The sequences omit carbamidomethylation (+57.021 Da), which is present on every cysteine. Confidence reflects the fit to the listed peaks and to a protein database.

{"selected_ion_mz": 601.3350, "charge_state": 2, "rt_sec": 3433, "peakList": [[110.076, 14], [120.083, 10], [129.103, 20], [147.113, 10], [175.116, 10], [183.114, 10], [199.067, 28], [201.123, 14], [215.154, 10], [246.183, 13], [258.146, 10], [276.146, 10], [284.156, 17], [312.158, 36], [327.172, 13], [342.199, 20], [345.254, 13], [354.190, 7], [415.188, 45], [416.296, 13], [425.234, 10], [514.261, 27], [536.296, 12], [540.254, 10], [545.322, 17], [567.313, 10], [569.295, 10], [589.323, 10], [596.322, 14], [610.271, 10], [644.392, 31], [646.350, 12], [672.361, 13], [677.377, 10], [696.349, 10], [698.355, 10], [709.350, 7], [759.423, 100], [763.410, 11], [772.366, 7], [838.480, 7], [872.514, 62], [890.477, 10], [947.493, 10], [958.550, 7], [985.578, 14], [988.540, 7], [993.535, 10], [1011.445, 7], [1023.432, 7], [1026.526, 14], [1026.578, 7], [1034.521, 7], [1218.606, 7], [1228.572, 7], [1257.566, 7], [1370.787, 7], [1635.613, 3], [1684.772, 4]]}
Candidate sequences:
#1 ESIIDVEAVVK, probability 0.99
Mods: none; Elemental formula: C53H92N12O19; Theoretical neutral mass: 1200.6602 Da; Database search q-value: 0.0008; Neutral mass: 1200.655 Da
Annotation:
- 147.113: y_1
- 246.183: y_2
- 345.254: y_3
- 545.322: y_5
- 644.392: y_6
- 759.423: y_7
- 872.514: y_8
- 985.578: y_9
- 129.103: y_1-18
- 312.158: b_3-18
- 425.234: b_4-18

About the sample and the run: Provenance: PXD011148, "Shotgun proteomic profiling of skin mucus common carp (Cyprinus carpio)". The specimen is from Cyprinus carpio. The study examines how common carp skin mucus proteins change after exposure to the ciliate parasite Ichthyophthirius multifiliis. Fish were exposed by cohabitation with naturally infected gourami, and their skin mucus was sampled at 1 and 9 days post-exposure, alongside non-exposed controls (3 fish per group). Mucus solubilized in urea/thiourea/CHAPS lysis buffer, sonicated; 1D SDS-PAGE, silver staining, in-gel trypsin digestion; nano-LC on a 25 cm PepMap C18 column, TripleTOF 5600+ with IDA library runs and SWATH quantification. Recorded for this sample: material: skin mucus; treatment: non-exposed control; group: non-exposed control. Protease for the digest: trypsin. The peptides were measured on TripleTOF 5600.